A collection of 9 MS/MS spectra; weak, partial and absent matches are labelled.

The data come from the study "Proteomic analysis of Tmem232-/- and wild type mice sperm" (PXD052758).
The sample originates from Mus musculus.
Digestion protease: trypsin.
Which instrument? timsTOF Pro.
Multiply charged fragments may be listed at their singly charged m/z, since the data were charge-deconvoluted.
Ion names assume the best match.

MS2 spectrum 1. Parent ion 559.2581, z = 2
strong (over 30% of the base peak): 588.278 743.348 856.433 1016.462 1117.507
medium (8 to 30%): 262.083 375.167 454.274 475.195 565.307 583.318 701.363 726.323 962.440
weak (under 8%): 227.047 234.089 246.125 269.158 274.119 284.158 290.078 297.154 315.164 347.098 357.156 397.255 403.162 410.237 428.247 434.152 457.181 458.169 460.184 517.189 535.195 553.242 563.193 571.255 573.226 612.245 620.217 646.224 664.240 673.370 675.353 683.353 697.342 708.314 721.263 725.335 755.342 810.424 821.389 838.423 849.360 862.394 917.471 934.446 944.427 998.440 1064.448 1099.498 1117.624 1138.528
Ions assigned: 269.158 [y2], 397.255 [y3], 454.274 [y4], 583.318 [y5], 743.348 [y6], 856.433 [y7], 1016.462 [y8], 262.083 [b2], 375.167 [b3], 535.195 [b4], 664.240 [b5], 721.263 [b6], 849.360 [b7], 962.440 [b8], 565.307 [y5-H2O], 725.335 [y6-H2O], 726.323 [y6-NH3], 838.423 [y7-H2O], 998.440 [y8-H2O], 357.156 [b3-H2O], 517.189 [b4-H2O], 646.224 [b5-H2O], 944.427 [b8-H2O], 234.089 [a2], 934.446 [a8], 1117.507 [precursor], 246.125 [internal-C[+57.0215]L-CO], 274.119 [internal-C[+57.0215]L], 290.078 [internal-C[+57.0215]E], 297.154 [internal-EGK-H2O], 315.164 [internal-EGK], 347.098 [internal-C[+57.0215]EG], 403.162 [internal-LC[+57.0215]E], 428.247 [internal-EGKI], 434.152 [internal-C[+57.0215]LC[+57.0215]], 460.184 [internal-LC[+57.0215]EG], 475.195 [internal-C[+57.0215]EGK], 563.193 [internal-C[+57.0215]LC[+57.0215]E]
Interpretation: TC[+57.0215]LC[+57.0215]EGKIH, almost certain
Monoisotopic mass: 1116.5056 Da
Precursor error: -3.5 ppm
Matched intensity: 78%

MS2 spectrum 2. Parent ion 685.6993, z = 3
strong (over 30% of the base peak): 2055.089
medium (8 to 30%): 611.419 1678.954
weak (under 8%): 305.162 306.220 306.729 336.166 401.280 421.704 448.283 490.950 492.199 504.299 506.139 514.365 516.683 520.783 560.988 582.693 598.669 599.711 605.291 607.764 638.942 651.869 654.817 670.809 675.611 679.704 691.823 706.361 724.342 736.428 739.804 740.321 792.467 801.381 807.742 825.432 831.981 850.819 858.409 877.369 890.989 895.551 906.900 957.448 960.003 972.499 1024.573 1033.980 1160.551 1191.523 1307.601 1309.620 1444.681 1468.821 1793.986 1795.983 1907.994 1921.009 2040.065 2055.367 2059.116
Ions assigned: 401.280 [y3], 514.365 [y4], 611.419 [y5], 306.220 [y5^2+], 895.551 [y7], 448.283 [y7^2+], 1468.821 [y12], 1678.954 [y14], 1793.986 [y15], 598.669 [y15^3+], 1907.994 [y16], 724.342 [b6], 1160.551 [b10], 1307.601 [b11], 1444.681 [b12], 679.704 [precursor-H2O^3+], 2055.089 [precursor]
Interpretation: FNDPIHGHIEFHPLLIR, almost certain
Monoisotopic mass: 2054.0850 Da
Precursor error: -4.3 ppm
Matched intensity: 61%

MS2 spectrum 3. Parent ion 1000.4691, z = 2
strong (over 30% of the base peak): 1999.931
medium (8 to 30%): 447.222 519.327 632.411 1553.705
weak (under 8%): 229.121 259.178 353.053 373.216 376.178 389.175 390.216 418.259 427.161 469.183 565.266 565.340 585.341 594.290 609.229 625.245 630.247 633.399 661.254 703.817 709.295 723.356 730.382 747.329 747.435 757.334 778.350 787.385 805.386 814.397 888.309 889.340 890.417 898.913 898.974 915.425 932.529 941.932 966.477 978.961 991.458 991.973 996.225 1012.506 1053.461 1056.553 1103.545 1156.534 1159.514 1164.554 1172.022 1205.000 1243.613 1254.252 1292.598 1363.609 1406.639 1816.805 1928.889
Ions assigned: 519.327 [y4], 632.411 [y5], 747.435 [y6], 1292.598 [y11], 1406.639 [y12], 703.817 [y12^2+], 1553.705 [y13], 1928.889 [y16], 447.222 [b4], 594.290 [b5], 991.458 [precursor-H2O^2+], 1999.931 [precursor]
Interpretation: ALFDFNGN[+0.9840]DEEDLPFKK, more likely than not; alternatively ALFDFN[+0.9840]GNDEEDLPFKK, less likely
Positional isomers that this scan does not fully resolve.

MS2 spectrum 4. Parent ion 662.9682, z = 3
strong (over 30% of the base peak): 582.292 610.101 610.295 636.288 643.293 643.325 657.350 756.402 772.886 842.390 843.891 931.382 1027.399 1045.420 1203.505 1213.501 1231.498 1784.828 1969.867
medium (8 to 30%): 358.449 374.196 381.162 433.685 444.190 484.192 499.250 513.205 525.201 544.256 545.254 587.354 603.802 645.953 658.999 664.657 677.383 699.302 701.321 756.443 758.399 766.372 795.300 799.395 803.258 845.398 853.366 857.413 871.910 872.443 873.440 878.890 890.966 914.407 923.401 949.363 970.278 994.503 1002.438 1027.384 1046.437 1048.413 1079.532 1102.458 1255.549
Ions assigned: 544.256 [y4], 643.325 [y5], 756.402 [y6], 1784.828 [y14], 931.382 [b8], 1045.420 [b9], 1231.498 [b10], 1027.399 [b9-H2O], 1213.501 [b10-H2O], 1203.505 [a10]
Interpretation: SDVTEHDFNWIVEHMK, more likely than not

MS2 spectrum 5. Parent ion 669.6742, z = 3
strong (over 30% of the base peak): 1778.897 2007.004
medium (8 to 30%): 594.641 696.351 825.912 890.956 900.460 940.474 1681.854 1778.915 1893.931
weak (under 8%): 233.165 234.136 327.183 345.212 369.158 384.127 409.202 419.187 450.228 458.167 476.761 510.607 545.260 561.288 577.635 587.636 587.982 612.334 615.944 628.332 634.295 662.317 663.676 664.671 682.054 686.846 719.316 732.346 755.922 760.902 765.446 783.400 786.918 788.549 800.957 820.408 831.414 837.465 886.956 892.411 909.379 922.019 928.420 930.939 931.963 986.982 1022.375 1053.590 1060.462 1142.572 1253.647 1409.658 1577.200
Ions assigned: 662.317 [y5], 928.420 [y7], 1253.647 [y10], 1681.854 [y13], 1778.897 [y14], 1893.931 [y15], 930.939 [b15^2+], 686.846 [y11-H2O^2+], 369.158 [b6-NH3^2+], 663.676 [precursor-H2O^3+], 2007.004 [precursor]
Interpretation: IDPYQHIIVEHQYSHK, less likely

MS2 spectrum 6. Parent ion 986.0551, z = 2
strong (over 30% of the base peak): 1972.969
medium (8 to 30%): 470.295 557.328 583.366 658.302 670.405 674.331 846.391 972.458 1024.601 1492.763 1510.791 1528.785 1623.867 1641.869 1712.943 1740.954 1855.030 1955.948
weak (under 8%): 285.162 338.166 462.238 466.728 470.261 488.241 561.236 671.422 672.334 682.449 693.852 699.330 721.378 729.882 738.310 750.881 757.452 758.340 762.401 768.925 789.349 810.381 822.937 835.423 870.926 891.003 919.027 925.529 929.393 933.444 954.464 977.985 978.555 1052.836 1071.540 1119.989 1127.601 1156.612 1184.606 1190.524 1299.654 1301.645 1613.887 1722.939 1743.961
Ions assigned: 470.295 [b4], 670.405 [b6], 925.529 [b9], 1024.601 [b10], 721.378 [b14^2+], 1528.785 [b15], 1641.869 [b16], 1740.954 [b17], 1510.791 [b15-H2O], 1623.867 [b16-H2O], 1722.939 [b17-H2O], 1712.943 [a17]
Interpretation: IKEVLSPGTVNSDTSLVLV, highly likely
Monoisotopic mass: 1970.0936 Da
Precursor error: +1.1 ppm
Matched intensity: 30%

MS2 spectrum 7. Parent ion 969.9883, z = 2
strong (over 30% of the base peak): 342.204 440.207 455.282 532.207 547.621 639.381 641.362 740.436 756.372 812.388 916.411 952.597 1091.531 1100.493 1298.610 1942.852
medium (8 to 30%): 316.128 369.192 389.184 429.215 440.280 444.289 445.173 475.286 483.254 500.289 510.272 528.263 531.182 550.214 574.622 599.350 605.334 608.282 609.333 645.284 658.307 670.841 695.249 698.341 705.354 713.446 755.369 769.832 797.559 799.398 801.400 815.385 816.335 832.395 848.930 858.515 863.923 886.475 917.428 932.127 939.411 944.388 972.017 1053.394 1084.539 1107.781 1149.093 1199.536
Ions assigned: 658.307 [y6], 755.369 [y7], 812.388 [y8], 1100.493 [y10], 1199.536 [y11], 1298.610 [y12], 799.398 [y14^2+], 863.923 [y15^2+], 342.204 [b3], 641.362 [b5], 740.436 [b6], 369.192 [y3-H2O], 510.272 [b4-H2O], 429.215 [internal-EWI]
Interpretation: LVEWIVVQC[+57.0215]GPDVGRPD, almost certain
Monoisotopic mass: 1937.9669 Da
Precursor error: -2.5 ppm
Matched intensity: 29%

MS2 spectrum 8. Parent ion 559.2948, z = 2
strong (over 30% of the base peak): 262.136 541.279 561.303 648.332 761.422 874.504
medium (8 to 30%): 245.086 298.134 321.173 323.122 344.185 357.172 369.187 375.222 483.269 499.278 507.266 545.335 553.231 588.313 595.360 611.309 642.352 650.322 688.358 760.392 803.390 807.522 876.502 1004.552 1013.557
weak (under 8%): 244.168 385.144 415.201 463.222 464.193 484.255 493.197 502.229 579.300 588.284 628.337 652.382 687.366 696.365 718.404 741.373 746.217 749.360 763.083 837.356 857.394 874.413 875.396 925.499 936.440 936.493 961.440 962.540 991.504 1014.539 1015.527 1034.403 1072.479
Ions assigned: 262.136 [y2], 375.222 [y3], 561.303 [y4], 648.332 [y5], 761.422 [y6], 874.504 [y7], 357.172 [b3], 502.229 [internal-SWLD]
Interpretation: NEIISWLDK, almost certain
Monoisotopic mass: 1116.5815 Da
Precursor error: -5.8 ppm
Matched intensity: 40%

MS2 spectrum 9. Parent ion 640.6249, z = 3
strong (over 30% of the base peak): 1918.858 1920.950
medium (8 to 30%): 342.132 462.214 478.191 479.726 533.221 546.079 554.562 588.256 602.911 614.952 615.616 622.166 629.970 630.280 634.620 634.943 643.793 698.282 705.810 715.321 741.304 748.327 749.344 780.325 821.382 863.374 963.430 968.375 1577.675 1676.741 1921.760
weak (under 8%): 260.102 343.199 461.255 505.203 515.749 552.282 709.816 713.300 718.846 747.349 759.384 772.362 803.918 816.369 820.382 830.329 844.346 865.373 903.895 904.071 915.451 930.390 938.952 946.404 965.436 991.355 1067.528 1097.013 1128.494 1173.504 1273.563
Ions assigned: 748.327 [y6], 963.430 [y8], 1577.675 [y12], 1676.741 [y13], 343.199 [b3], 643.793 [b10^2+], 844.346 [y7-H2O], 946.404 [y8-NH3], 780.325 [y12-H2O^2+], 634.620 [precursor-H2O^3+], 634.943 [precursor-NH3^3+]
Interpretation: DKVC[+57.0215]YKYTNNC[+57.0215]PQ[+0.9840]TK, less likely; alternatively DKVC[+57.0215]YKYTNN[+0.9840]C[+57.0215]PQTK, less likely; alternatively DKVC[+57.0215]YKYTN[+0.9840]NC[+57.0215]PQTK, less likely
Positional isomers that this scan does not fully resolve.